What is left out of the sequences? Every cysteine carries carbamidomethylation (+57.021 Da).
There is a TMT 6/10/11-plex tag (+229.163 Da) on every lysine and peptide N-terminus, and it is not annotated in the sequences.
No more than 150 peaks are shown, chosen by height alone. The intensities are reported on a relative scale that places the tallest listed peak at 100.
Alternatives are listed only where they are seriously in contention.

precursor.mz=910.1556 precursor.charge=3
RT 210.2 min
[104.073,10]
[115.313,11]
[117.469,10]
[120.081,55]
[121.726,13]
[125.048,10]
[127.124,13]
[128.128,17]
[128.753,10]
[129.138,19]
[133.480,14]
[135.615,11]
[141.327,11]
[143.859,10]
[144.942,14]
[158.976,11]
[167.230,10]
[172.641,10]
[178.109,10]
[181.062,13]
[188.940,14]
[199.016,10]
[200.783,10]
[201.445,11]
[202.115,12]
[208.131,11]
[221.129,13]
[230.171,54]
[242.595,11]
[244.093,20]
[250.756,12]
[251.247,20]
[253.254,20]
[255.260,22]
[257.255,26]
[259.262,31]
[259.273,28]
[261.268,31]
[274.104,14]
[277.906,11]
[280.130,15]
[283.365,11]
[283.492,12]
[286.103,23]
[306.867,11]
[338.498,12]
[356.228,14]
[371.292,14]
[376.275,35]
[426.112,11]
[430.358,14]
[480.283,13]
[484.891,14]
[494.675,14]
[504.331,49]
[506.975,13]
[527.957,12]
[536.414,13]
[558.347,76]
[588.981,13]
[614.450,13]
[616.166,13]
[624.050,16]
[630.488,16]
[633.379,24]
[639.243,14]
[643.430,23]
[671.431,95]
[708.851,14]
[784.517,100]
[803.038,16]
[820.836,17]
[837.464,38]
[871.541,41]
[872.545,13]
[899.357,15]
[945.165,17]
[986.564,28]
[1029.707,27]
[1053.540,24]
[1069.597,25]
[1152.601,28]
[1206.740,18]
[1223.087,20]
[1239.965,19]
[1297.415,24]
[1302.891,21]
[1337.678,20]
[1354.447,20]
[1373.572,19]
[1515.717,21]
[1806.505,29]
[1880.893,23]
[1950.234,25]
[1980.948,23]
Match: VTQIISDTFDQVVSEGFEQK
Estimated confidence: 0.99
Modifications: only the fixed ones
Molecular formula: C116[13C]8H196N26[15N]2O40
Cleavages seen: 11 of 19
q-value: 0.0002
Taxon: Mytilus galloprovincialis
Neutral mass: 2727.445 Da
Order not fixed by the main ion series: V1-Q3, T8-V12, S14-E15, G16-F17
Marked peaks: 784.52 b5 | 671.43 b4 | 558.35 b3 | 120.08 immonium F | 230.17 tag ion | 504.33 y2 | 871.54 b6 | 837.46 y5 | 376.28 y1 | 986.56 b7 | 1152.60 y8 | 1069.60 b8-H2O | 633.38 y3 | 1053.54 y7 | 643.43 a4 | 129.14 reporter | 128.13 reporter | 274.10 int(SEG) | 872.55 b6+i | 127.12 reporter

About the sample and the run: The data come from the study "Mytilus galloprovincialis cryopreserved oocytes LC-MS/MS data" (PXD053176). The sample was obtained from Mytilus galloprovincialis. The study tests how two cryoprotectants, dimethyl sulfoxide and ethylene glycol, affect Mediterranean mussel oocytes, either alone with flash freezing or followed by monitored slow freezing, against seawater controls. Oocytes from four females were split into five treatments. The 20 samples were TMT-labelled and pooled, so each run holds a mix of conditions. Experimental condition: material: oocytes; multiplexed conditions: seawater control, DMSO 1.5 M, ethylene glycol 1.5 M, each cryoprotectant with flash freezing or monitored slow freezing; fraction: 5. The enzyme used for digestion was trypsin. Data acquired on LTQ Orbitrap Elite.